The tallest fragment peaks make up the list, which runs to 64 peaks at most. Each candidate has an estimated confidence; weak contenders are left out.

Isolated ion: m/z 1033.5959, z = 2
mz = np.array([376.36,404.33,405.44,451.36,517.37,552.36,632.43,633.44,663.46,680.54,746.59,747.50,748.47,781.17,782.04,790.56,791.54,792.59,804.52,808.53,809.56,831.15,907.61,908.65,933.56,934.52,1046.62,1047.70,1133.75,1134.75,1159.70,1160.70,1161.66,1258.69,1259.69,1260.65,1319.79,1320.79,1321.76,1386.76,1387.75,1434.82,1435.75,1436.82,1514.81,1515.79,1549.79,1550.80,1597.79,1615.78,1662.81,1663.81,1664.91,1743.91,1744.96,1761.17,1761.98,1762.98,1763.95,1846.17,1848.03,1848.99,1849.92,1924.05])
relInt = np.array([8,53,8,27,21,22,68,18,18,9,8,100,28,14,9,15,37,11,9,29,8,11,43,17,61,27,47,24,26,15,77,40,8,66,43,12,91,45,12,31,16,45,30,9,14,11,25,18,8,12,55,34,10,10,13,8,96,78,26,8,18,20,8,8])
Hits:
1) [iTRAQ8plex]-VLDDGELLVQQTK[iTRAQ8plex] (prob. 0.99)
Modified residues: an iTRAQ 8-plex tag on the N-terminus and an iTRAQ 8-plex tag on K13
Calculated mass: 2065.1880 Da
Bond coverage: 12 of 12
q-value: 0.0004
Measured neutral mass: 2065.177 Da
Peak labels:
747.50: b4
1319.79: y9
1159.70: b8
632.43: b3
1258.69: b9
933.56: b6
1662.81: y12
404.33: b1
1046.62: b7
1320.79: y9 13C
1434.82: y10
1259.69: b9 13C
907.61: y5
1160.70: b8 13C
791.54: y4-NH3
1663.81: y12 13C
1386.76: b10
1435.75: y10 13C
808.53: y4
748.47: b4 13C
451.36: y1
934.52: b6 13C
1133.75: y7
1549.79: y11
1047.70: b7 13C
552.36: y2
517.37: b2
1550.80: y11 13C
663.46: y3-NH3
633.44: b3 13C
908.65: y5 13C
1387.75: b10 13C
1134.75: y7 13C
790.56: y4-H2O
1514.81: b11
1615.78: b12
792.59: y4-NH3 13C
1515.79: b11 13C
804.52: b5
680.54: y3
405.44: b1 13C
376.36: a1
809.56: y4 13C
1597.79: b12-H2O

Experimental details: Sample species: Rattus rattus. Conditions of this sample: material: INS-1E insulinoma cells; strain: INS-1E. Proteolytic enzyme: trypsin. Fragmentation: CID; instrument: LTQ Orbitrap Velos. Low-resolution MS/MS; allow 0.5 m/z on fragment masses.